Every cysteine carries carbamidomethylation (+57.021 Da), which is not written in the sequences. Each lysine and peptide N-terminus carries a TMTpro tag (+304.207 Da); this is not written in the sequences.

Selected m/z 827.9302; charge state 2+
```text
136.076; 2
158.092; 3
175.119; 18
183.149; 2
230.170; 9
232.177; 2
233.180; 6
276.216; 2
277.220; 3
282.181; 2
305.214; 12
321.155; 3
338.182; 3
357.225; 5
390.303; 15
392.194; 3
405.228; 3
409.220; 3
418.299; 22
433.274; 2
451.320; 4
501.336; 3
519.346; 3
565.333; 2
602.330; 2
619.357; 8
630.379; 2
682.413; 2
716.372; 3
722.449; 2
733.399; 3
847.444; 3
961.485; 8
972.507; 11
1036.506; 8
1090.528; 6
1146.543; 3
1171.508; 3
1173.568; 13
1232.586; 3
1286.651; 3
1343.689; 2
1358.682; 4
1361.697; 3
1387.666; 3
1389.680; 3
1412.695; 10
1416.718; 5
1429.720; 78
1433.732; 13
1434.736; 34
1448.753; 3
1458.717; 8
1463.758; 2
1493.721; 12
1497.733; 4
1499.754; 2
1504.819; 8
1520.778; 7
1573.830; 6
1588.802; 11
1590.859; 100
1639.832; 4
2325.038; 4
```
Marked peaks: 175.119 [y1 +R], 338.182 [y2 +Y], 409.220 [y3 +A], 619.357 [y5 +PI], 733.399 [y6 +N], 847.444 [y7 +N], 961.485 [y8 +N], 1090.528 [y9 +E], 418.299 [b1 +L], 565.333 [b2 +M(ox)], 1036.506 [b6], 158.092 [y1-NH3], 321.155 [y2-NH3], 392.194 [y3-NH3], 602.330 [y5-NH3], 716.372 [y6-NH3], 1173.568 [y10-CH4SO], 501.336 [b2-CH4SO], 630.379 [b3-CH4SO], 972.507 [b6-CH4SO], 390.303 [a1], 282.181 [int PIA], 136.076 [immonium Y], 305.214 [tag ion]
Ranked matches: {"LM(ox)ENNNPIAYR": "almost certain, 99%"}
Mods: oxidation on M2
Elemental formula: C65[13C]7H116N18[15N]2O22S
Monoisotopic mass: 1653.8469 Da
Order not fixed by the main ion series: P7-I8

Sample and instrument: This one is from Python bivittatus. Recorded for this sample: material: heart ventricle tissue; mixed: pooled feeding timepoints (TMT multiplex). Proteins were cut into peptides with trypsin. Instrument: Q Exactive HF-X. Where isotope peaks gave a fragment's charge, it was converted to its singly charged m/z.